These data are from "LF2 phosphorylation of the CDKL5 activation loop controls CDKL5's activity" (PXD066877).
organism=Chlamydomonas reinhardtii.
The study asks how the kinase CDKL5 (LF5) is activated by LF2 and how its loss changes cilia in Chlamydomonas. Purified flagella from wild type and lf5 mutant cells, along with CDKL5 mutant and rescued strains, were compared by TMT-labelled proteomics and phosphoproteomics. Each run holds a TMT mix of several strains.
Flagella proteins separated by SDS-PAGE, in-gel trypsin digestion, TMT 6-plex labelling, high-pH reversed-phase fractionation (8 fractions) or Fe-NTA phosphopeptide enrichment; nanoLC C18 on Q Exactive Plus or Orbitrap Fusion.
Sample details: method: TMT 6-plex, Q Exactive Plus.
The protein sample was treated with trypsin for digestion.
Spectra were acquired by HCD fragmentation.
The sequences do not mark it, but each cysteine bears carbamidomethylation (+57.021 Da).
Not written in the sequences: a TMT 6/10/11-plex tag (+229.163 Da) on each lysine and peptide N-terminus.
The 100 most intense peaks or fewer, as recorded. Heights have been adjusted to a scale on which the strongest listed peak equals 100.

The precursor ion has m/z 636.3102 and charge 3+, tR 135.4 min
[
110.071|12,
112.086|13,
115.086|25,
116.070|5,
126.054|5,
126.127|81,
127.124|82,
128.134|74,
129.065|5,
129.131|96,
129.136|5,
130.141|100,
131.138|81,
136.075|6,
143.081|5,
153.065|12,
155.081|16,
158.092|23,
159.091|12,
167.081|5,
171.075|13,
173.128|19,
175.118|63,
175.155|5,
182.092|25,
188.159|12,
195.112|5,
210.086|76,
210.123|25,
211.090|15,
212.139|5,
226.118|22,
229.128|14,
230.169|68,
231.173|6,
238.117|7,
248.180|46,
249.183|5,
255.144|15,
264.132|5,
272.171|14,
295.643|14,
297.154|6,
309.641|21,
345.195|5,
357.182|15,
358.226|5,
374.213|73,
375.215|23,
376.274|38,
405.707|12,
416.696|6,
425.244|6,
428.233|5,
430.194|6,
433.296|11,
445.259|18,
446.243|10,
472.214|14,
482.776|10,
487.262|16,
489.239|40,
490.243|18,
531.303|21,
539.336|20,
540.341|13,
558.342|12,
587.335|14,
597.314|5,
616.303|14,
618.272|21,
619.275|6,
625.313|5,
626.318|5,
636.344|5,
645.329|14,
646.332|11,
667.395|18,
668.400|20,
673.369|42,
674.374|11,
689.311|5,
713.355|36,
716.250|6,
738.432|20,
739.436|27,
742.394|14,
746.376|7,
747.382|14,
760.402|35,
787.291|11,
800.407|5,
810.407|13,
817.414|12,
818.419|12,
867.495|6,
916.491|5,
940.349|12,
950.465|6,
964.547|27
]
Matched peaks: 175.12 (y1), 272.17 (y2), 487.26 (y5), 616.30 (y6), 713.36 (y7), 357.18 (y7 2+), 810.41 (y8), 405.71 (y8 2+), 358.23 (b1), 445.26 (b2), 558.34 (b3), 673.37 (b4), 760.40 (b5), 916.49 (b7), 158.09 (y1-NH3), 255.14 (y2-NH3), 950.47 (y10-H3PO4), 428.23 (b2-NH3), 742.39 (b5-H2O), 112.09 (R-NH3 immonium), 230.17 (intact tag), 126.13 (tag reporter), 127.12 (tag reporter), 128.13 (tag reporter), 129.13 (tag reporter), 129.14 (tag reporter), 130.14 (tag reporter), 131.14 (tag reporter), 231.17 (intact tag M+1), 674.37 (b4 M+1)
Sequence: QSIDSVGT[Phospho]PPEAGSPR (99%)
Mods: phosphorylation on T8 | Theoretical neutral mass: 1905.9036 Da | Precursor mass error: +2.7 ppm | Bonds covered: 12 of 15 | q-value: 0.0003 | Protein match: TmcB/TmcC TPR repeats domain-containing protein (CHLRE_01g004157v5, A0A2K3E4W9) | Measured neutral mass: 1905.909 Da | Residues whose order the peaks leave open: V6-G7, A12-S14